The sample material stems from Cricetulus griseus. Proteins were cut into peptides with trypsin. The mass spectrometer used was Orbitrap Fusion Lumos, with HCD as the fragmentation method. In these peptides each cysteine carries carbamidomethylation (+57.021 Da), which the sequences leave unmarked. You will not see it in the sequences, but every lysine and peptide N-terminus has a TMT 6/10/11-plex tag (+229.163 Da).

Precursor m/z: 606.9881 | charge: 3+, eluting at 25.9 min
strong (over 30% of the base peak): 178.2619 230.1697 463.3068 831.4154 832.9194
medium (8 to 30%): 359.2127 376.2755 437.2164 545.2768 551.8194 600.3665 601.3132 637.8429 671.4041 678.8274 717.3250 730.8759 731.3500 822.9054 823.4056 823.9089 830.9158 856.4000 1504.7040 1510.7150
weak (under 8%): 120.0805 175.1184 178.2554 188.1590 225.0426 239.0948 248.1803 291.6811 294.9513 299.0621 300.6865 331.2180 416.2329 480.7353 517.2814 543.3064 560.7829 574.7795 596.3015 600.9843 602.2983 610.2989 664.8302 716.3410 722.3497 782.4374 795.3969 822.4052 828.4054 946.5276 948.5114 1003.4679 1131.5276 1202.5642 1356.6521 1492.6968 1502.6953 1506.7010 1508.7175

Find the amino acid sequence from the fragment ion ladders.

The neutral mass of the precursor (m/z 606.9881, 3+) is 1817.942 Da.

y ladder as read from the C-terminus, with water plus a proton (19.018) as the base:
y1 376.2755: +357.2577 = K(+229.16)
y2 463.3068: +87.0313 = S
y3 600.3665: +137.0597 = H
y4 671.4041: +71.0376 = A
y6 946.5276: +275.1235 = a gap (could be F + Q, in either order)
End of the y ladder to MH+: 872.42 = residues left unassigned

b ladder as read from the N-terminus, with a proton (1.007) as the base:
b1 359.2127: +358.2054 = E with the terminal +229.16
b2 416.2329: +57.0202 = G
b3 545.2768: +129.0439 = E
b4 602.2983: +57.0215 = G
b5 717.3250: +115.0267 = D
b ion 1356.6521: +639.3271 = residues left unassigned
The whole peptide (MH+ - H2O) lies 444.29 above the last b ion, matching a gap (could be K(+229.16) + S, in either order)

b 717.3250 plus y 946.5276 differs from the neutral mass plus two protons by 156.10 = R

Putting the steps together: EGEGDR<275.1235>AHSK. This is not a full sequence.

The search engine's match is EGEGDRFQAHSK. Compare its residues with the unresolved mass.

275.1235 Da is FQ, whose residues add up to 275.127.
Its calculated mass is 1817.943 Da, and the precursor gives 1817.942.

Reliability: 99%
Fragment ions:
120.0805,immonium F
230.1697,cleaved tag
291.6811,y3-H2O^2
300.6865,y3^2
331.2180,a1
359.2127,b1
376.2755,y1
416.2329,b2
437.2164,b6^2
463.3068,y2
517.2814,a3
543.3064,y7-NH3^2
545.2768,b3
551.8194,y7^2
574.7795,b8^2
600.3665,y3
600.9843,parent-H2O^3
601.3132,parent-NH3^3
602.2983,b4
610.2989,b9^2
637.8429,y9^2
671.4041,y4
678.8274,b10^2
717.3250,b5
722.3497,b11^2
730.8759,y11^2
782.4374,y5-NH3
856.4000,b6-NH3
946.5276,y6
1003.4679,b7-NH3
1131.5276,b8-NH3
1202.5642,b9-NH3
1356.6521,b10